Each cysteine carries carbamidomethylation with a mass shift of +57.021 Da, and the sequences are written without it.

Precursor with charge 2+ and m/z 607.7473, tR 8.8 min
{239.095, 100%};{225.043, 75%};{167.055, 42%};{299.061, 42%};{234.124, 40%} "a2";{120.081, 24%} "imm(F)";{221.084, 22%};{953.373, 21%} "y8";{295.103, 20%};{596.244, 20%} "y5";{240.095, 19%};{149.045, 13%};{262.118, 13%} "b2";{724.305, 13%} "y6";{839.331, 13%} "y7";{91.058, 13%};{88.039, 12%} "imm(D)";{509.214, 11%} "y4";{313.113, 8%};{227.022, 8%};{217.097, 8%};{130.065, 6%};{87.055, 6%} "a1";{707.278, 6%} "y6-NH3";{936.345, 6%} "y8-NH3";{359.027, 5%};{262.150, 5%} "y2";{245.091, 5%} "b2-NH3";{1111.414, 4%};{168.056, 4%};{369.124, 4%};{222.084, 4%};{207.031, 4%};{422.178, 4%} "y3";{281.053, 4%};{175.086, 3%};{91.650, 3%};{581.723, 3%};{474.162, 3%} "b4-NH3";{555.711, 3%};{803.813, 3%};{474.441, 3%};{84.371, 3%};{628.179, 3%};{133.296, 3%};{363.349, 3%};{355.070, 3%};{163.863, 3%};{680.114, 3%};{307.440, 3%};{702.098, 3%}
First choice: NFNDQSSCSR
P(correct): 99%
Calculated monoisotopic mass: 1213.4782 Da
Share of listed intensity explained: 31%
Bonds covered: 7 of 9
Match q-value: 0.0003
Source protein: Xyloglucan endotransglucosylase/hydrolase protein 14 (XTH14, Q9ZSU4)
Protein positions: 220-229
Neutral mass: 1213.480 Da

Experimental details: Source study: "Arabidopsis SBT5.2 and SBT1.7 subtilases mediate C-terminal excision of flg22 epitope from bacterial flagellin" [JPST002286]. Conditions of this sample: organism: Arabidopsis thaliana; strain: Columbia; material: native 2D gel piece of submerged culture medium; genotype: wild type; medium: B5 liquid medium with 1% sucrose; extract: in-gel Lys-C/trypsin digest. Protein digestion was performed with trypsin. Run on Q Exactive, fragmented with HCD.